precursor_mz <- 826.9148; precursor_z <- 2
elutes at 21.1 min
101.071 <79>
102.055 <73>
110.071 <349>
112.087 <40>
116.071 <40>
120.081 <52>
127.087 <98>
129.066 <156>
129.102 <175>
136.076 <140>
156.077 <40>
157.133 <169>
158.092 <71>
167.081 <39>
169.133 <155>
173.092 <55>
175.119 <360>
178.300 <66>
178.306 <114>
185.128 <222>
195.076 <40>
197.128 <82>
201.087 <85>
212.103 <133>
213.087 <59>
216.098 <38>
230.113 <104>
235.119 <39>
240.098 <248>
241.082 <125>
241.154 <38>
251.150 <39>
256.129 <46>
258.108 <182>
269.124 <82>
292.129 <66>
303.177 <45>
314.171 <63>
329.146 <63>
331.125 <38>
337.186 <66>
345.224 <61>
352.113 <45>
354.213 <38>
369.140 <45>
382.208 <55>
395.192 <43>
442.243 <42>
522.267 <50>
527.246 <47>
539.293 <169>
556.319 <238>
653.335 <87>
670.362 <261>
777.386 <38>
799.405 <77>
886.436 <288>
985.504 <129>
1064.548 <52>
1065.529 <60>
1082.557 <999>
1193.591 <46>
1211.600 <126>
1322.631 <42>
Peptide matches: {"LAEQEPVSENPNGLR": "99%"}
Calculated monoisotopic mass: 1651.8166 Da
Explained intensity: 70%
Bonds covered: 11 of 14
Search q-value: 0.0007
Residues whose order the peaks leave open: L1-A2, P11-N12, G13-L14
Peaks accounted for: 175.119 (y1), 345.224 (y3), 556.319 (y5), 670.362 (y6), 799.405 (y7), 886.436 (y8), 985.504 (y9), 1082.557 (y10), 1211.600 (y11), 185.128 (b2), 314.171 (b3), 158.092 (y1-NH3), 442.243 (y4-NH3), 539.293 (y5-NH3), 653.335 (y6-NH3), 1064.548 (y10-H2O), 1065.529 (y10-NH3), 1193.591 (y11-H2O), 1322.631 (y12-NH3), 157.133 (a2), 169.133 (internal-PV-CO), 173.092 (internal-AE-CO), 197.128 (internal-PV), 201.087 (internal-AE), 212.103 (internal-NP), 230.113 (internal-EQ-CO), 240.098 (internal-EQ-H2O), 258.108 (internal-EQ), 269.124 (internal-PNG), 329.146 (internal-AEQ), 331.125 (internal-SEN), 382.208 (internal-PNGL), 527.246 (internal-PVSEN), 101.071 (imm(Q)), 102.055 (imm(E)), 112.087 (imm(R-NH3))

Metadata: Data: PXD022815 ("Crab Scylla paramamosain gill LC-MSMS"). Sample origin: Scylla paramamosain. Protease used: trypsin. Acquired on Orbitrap Fusion Lumos with HCD.